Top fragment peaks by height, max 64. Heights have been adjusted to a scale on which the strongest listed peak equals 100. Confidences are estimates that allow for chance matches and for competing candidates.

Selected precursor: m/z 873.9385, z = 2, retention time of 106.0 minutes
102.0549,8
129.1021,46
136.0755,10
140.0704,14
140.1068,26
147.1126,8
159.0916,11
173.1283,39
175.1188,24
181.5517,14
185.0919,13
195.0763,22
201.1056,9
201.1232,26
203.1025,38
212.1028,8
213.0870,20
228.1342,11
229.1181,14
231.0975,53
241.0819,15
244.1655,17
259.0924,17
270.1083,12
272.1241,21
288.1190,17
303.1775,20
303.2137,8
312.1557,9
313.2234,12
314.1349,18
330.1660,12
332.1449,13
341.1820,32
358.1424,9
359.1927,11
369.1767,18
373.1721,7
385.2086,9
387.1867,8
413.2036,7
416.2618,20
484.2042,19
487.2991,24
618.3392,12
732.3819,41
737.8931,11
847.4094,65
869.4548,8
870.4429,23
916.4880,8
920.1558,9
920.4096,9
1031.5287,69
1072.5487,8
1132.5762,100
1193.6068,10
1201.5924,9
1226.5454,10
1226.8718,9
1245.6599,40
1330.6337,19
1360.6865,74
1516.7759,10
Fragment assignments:
  175.1188 y(1) +R
  303.1775 y(2) +Q
  416.2618 y(3) +L
  487.2991 y(4) +A
  618.3392 y(5) +M
  732.3819 y(6) +N
  847.4094 y(7) +D
  1031.5287 y(8) +K[Propionyl]
  1132.5762 y(9) +T
  1245.6599 y(10) +L
  1360.6865 y(11) +D
  1516.7759 y(13) +GV
  231.0975 b(2) +ET
  288.1190 b(3) +G
  387.1867 b(4) +V
  213.0870 b(2)-H2O
  270.1083 b(3)-H2O
  369.1767 b(4)-H2O
  484.2042 b(5)-H2O
  102.0549 a(1)
  203.1025 a(2)
  359.1927 a(4)
  201.1232 internal DL-CO
  229.1181 internal DL
  272.1241 internal GVD
  312.1557 internal DLT-H2O
  330.1660 internal DLT
  373.1721 internal TGVD
  385.2086 internal GVDL
Likeliest peptide: ETGVDLTK[Propionyl]DNMALQR (confidence 90%)
Calculated monoisotopic mass: 1745.8618 Da; Cleavages seen: 13 of 14; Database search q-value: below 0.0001; Protein match: Stress-70 protein, mitochondrial (HSPA9, P38646); Protein positions: 293-307; Order taken from the database: E1-T2

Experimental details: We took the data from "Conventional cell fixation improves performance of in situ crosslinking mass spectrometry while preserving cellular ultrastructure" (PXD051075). Species listed for the study: Escherichia coli and Homo sapiens. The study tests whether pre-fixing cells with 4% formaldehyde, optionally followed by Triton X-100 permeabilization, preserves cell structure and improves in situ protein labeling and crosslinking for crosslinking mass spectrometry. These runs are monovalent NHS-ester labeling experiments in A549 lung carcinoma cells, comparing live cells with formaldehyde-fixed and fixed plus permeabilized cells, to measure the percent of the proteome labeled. Conditions of this sample: strain: A549; material: cells; treatment: no fixation; dose: 1 mM labeling reagent; time: 30 min labeling; medium: Ham's F-12K with 10% FBS. Proteolysis was carried out with trypsin. Acquired on Orbitrap Eclipse with HCD.